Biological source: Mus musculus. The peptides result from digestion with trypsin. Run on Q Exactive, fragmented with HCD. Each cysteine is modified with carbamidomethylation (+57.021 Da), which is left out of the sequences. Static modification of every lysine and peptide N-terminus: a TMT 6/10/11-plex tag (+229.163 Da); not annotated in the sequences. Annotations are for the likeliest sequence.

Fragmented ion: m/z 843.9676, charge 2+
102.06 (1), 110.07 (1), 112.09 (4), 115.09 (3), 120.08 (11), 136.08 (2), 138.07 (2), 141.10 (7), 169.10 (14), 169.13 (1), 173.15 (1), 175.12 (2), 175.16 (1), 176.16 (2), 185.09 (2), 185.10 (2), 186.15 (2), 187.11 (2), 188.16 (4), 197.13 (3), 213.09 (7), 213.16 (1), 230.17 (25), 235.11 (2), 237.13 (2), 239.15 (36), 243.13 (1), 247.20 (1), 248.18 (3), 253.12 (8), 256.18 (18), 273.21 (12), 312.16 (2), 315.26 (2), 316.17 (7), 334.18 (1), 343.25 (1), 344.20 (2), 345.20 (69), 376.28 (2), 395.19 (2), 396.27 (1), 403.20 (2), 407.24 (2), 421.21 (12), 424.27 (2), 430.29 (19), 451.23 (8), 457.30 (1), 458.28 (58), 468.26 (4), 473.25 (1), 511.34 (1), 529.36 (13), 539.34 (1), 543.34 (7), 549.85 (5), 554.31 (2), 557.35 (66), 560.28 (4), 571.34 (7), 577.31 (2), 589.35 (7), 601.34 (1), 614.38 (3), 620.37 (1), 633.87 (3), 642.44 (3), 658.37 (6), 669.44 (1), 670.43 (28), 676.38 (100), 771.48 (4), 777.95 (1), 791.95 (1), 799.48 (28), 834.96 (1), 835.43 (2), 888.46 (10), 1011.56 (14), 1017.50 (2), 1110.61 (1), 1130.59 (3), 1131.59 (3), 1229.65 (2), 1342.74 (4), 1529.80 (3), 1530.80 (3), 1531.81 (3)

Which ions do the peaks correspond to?
253.12: y2 +FS, 421.21: y4 +PA, 577.31: y5 +R, 676.38: y6 +V, 888.46: y8 +PD, 1017.50: y9 +E, 1130.59: y10 +I, 1229.65: y11 +V, 1342.74: y12 +L, 345.20: b1 +D, 458.28: b2 +L, 557.35: b3 +V, 670.43: b4 +I, 799.48: b5 +E, 1011.56: b7 +PD, 1110.61: b8 +V, 633.87: b9^2 +R, 235.11: y2-H2O, 403.20: y4-H2O, 560.28: y5-NH3, 658.37: y6-H2O, 539.34: b3-H2O, 430.29: a2, 529.36: a3, 642.44: a4, 771.48: a5, 834.96: prec-H2O^2, 141.10: int. PA-CO, 169.10: int. PA, 185.09: int. PD-CO, 213.09: int. PD, 213.16: int. LV, 243.13: int. IE, 256.18: int. VR, 312.16: int. PDV, 316.17: int. PAF, 424.27: int. VRPA, 468.26: int. PDVR, 102.06: imm. E, 112.09: imm. R-NH3, 120.08: imm. F, 230.17: intact tag, 1131.59: y10 M+1

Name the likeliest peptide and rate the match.
DLVIEPDVRPAFS
Assignment confidence: 0.99

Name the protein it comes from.
Titin (Ttn, A2ASS6), residues 25014 to 25026; it is shared, with other genes numbering 1.

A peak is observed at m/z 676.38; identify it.
Ion y6 is the peak at m/z 676.38: the last 6 residues (VRPAFS), charge 1+.